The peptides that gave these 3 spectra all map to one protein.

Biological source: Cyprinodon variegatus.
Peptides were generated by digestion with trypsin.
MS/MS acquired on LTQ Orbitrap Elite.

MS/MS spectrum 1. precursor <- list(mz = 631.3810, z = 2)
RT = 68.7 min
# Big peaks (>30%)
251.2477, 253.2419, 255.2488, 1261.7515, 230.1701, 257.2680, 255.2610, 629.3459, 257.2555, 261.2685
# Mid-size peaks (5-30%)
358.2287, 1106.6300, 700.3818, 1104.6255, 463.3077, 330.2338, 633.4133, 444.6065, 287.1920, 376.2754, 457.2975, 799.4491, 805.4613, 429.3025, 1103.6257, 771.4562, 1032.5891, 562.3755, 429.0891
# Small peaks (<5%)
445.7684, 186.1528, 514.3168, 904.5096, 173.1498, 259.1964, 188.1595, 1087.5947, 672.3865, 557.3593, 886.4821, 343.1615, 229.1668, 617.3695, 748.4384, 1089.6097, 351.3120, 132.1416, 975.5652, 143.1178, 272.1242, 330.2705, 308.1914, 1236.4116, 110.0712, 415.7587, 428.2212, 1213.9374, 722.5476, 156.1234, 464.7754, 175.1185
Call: (tmt)-GAVGDAVSK(tmt)
Probability: 0.99
Peak identities: 376.2754 y1, 463.3077 y2, 562.3755 y3, 633.4133 y4, 748.4384 y5, 805.4613 y6, 975.5652 y8, 287.1920 b1, 358.2287 b2, 457.2975 b3, 514.3168 b4, 629.3459 b5, 700.3818 b6, 799.4491 b7, 886.4821 b8, 259.1964 a1, 330.2338 a2, 429.3025 a3, 672.3865 a6, 771.4562 a7, 1261.7515 precursor, 272.1242 VGD internal, 343.1615 AVGD internal, 230.1701 tag ion

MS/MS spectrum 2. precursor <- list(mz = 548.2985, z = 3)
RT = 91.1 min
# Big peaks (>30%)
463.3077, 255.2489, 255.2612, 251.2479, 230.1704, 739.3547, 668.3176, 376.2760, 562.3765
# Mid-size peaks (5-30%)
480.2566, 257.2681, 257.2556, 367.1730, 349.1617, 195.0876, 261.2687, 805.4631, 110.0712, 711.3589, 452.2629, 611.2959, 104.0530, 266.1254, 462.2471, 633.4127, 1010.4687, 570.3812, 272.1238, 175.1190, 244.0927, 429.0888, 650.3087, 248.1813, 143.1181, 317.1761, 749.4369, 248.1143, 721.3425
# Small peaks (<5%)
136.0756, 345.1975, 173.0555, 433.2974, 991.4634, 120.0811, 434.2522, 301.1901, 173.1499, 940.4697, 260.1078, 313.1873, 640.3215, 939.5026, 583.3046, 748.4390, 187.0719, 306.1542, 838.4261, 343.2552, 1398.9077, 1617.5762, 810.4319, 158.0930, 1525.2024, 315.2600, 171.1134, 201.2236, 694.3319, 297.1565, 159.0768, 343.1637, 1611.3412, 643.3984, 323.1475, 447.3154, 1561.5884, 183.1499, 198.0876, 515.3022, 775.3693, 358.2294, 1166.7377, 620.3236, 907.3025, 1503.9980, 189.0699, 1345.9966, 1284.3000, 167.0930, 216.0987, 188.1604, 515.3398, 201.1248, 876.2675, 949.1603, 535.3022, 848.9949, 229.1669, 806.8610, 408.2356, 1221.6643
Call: HGATIMGAVGDAVSK(tmt)
Probability: 0.99
Peak identities: 376.2760 y1, 463.3077 y2, 562.3765 y3, 633.4127 y4, 748.4390 y5, 805.4631 y6, 195.0876 b2, 266.1254 b3, 367.1730 b4, 480.2566 b5, 611.2959 b6, 306.1542 b6^2, 668.3176 b7, 739.3547 b8, 838.4261 b9, 1010.4687 b11, 248.1143 b3-18, 349.1617 b4-18, 462.2471 b5-18, 650.3087 b7-18, 721.3425 b8-18, 167.0930 a2, 452.2629 a5, 583.3046 a6, 640.3215 a7, 711.3589 a8, 810.4319 a9, 143.1181 AV-28 internal, 159.0768 DA-28 internal, 171.1134 AV internal, 173.0555 GD internal, 187.0719 DA internal, 189.0699 MG internal, 244.0927 GDA internal, 260.1078 MGA internal, 272.1238 VGD internal, 343.1637 AVGD internal, 104.0530 M immonium, 110.0712 H immonium, 230.1704 tag ion

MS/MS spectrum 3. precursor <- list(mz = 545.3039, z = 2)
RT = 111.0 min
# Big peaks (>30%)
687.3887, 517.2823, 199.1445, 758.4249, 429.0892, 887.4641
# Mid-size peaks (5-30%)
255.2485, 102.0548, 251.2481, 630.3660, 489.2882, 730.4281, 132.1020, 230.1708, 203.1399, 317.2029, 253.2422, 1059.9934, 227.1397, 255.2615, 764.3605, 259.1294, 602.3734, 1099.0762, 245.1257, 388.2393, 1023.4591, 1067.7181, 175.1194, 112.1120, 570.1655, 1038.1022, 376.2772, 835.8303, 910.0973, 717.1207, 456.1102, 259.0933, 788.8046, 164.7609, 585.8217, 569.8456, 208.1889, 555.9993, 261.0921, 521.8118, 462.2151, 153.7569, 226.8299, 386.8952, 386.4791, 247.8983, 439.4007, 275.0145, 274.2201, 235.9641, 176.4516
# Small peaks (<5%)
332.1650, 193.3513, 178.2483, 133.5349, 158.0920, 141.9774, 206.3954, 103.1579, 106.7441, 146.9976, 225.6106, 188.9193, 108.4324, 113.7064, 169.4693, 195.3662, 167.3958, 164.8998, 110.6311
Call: (tmt)-SAEIGAEAL
Probability: 0.99
Peak identities: 132.1020 y1, 203.1399 y2, 317.2029 b1, 388.2393 b2, 517.2823 b3, 630.3660 b4, 687.3887 b5, 758.4249 b6, 887.4641 b7, 489.2882 a3, 602.3734 a4, 730.4281 a6, 102.0548 E immonium, 230.1708 tag ion

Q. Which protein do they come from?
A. Hemoglobin subunit alpha-A (A0A3Q2D3G2).

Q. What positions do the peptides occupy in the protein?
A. SAEIGAEAL (22-30), HGATIMGAVGDAVSK (60-74), GAVGDAVSK (66-74).

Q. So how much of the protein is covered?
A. That is 24 of 143 residues, so 17%.